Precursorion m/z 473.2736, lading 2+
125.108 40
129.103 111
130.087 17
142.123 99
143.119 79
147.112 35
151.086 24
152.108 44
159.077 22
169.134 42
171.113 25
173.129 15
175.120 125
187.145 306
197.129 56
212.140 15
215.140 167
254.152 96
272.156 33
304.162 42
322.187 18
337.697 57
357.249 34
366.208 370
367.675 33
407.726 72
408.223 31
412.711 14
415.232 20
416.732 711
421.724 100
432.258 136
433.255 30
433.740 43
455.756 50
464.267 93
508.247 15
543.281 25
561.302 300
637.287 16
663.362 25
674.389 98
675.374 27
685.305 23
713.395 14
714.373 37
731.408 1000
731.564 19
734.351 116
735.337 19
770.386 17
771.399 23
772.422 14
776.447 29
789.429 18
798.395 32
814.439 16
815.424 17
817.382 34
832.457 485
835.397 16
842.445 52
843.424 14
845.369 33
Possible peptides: {"LTGLEKER": 0.90, "LTGLEREK": 0.10}
Another sequence also explains some of the peaks.
Modified residues: none
Chemical formula: C40H72N12O14
Theoretical neutral mass: 944.5291 Da
Mass error: +3.8 ppm
Bonds covered: 7 of 7
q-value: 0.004
Source protein: Nuclease SbcCD subunit C (DEACI_0396, A0A8S0VVR2)
Organism: Acididesulfobacillus acetoxydans
Matched peaks, taking the likeliest candidate: GL-28 internal (143.12) | TG internal (159.08) | GL internal (171.11) | y1 (175.12) | a2 (187.15) | b2-18 (197.13) | b2 (215.14) | b3-18 (254.15) | y2 (304.16) | y5^2+ (337.70) | y6^2+ (366.21) | y7-18^2+ (407.73) | y7-17^2+ (408.22) | y3-17 (415.23) | y7^2+ (416.73) | y3 (432.26) | p-18^2+ (464.27) | y4 (561.30) | y5 (674.39) | y6-18 (713.40) | y6 (731.41) | y7-18 (814.44) | y7-17 (815.42) | y7 (832.46)

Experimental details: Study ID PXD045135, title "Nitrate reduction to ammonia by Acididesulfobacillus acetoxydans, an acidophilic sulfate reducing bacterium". Sample species: Acididesulfobacillus acetoxydans. Protease for the digest: trypsin. Peptides were fragmented with HCD and the spectra were recorded on Orbitrap Exploris 480.